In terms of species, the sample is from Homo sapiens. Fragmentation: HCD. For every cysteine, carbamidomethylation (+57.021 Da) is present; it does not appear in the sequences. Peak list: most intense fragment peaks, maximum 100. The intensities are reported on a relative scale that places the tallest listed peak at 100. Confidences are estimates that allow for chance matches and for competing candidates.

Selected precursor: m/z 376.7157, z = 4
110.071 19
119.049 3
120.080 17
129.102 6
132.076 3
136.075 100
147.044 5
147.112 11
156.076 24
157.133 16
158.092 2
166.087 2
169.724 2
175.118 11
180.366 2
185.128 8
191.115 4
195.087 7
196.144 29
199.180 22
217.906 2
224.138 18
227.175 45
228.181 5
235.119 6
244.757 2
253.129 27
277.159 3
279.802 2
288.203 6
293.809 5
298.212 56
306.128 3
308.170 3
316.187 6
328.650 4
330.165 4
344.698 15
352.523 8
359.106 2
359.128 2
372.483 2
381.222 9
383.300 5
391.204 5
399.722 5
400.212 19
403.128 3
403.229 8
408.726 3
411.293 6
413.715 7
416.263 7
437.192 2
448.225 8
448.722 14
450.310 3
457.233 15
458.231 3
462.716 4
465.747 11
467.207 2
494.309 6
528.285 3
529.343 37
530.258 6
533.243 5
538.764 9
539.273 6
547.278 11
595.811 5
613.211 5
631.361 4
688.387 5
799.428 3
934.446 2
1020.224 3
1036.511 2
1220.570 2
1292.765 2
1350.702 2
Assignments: 156.076 -> y1; 253.129 -> y2; 381.222 -> y3; 191.115 -> y3^2+; 494.309 -> y4; 631.361 -> y5; 316.187 -> y5^2+; 688.387 -> y6; 344.698 -> y6^2+; 408.726 -> y7^2+; 465.747 -> y8^2+; 547.278 -> y9^2+; 227.175 -> b2; 298.212 -> b3; 411.293 -> b4; 235.119 -> y2-H2O; 400.212 -> y7-NH3^2+; 457.233 -> y8-NH3^2+; 538.764 -> y9-NH3^2+; 799.428 -> b7-NH3; 199.180 -> a2; 383.300 -> a4; 157.133 -> internal LA-CO; 185.128 -> internal LA; 195.087 -> internal GH; 308.170 -> internal GHI; 110.071 -> Imm-H; 136.075 -> Imm-Y; 228.181 -> b2 M+1
Proposed peptide: LLALYNQGHIKPH
Posterior probability: 99%
Next best: none
Formula: C70H110N20O17 | Error: -1.4 ppm | Matched intensity: 60% | Cleavages seen: 11 of 12 | Measured neutral mass: 1502.834 Da